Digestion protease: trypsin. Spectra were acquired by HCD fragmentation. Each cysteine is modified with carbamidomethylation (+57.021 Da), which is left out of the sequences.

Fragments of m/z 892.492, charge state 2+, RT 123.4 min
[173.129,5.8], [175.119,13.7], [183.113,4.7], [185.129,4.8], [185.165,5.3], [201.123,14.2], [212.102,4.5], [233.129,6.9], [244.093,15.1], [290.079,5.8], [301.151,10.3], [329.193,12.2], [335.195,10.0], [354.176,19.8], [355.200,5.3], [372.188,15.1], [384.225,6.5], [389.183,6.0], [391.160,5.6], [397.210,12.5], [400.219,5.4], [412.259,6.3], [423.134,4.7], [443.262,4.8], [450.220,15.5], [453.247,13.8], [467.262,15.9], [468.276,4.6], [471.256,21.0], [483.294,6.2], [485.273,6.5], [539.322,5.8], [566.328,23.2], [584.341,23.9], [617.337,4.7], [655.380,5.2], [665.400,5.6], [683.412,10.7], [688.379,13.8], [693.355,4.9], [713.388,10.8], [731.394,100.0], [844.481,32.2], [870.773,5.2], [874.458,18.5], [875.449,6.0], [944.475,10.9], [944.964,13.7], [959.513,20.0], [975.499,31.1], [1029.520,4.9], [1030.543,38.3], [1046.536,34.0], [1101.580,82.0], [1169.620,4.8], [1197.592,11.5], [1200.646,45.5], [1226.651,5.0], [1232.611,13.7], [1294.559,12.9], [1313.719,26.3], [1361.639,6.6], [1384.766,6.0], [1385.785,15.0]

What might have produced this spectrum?
1. VTAGAALVAADIPALDTSK	0.99

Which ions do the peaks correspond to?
{"335.20": "y3", "450.22": "y4", "731.39": "y7", "844.48": "y8", "959.51": "y9", "1030.54": "y10", "1101.58": "y11", "1200.65": "y12", "1313.72": "y13", "1384.77": "y14", "201.12": "b2", "400.22": "b5", "471.26": "b6", "584.34": "b7", "683.41": "b8", "713.39": "y7-H2O", "183.11": "b2-H2O", "453.25": "b6-H2O", "566.33": "b7-H2O", "665.40": "b8-H2O", "173.13": "a2", "443.26": "a6", "185.13": "int. AL", "301.15": "int. TAGA", "397.21": "int. ADIP"}
Probably co-isolated: FDCEWATWANGTAVR, 2+, precursor 892.40. Ions: y1 175.12, b3 423.13, y6 617.34, y7 688.38, y8 874.46, y9 975.50, y10 1046.54, y11 1232.61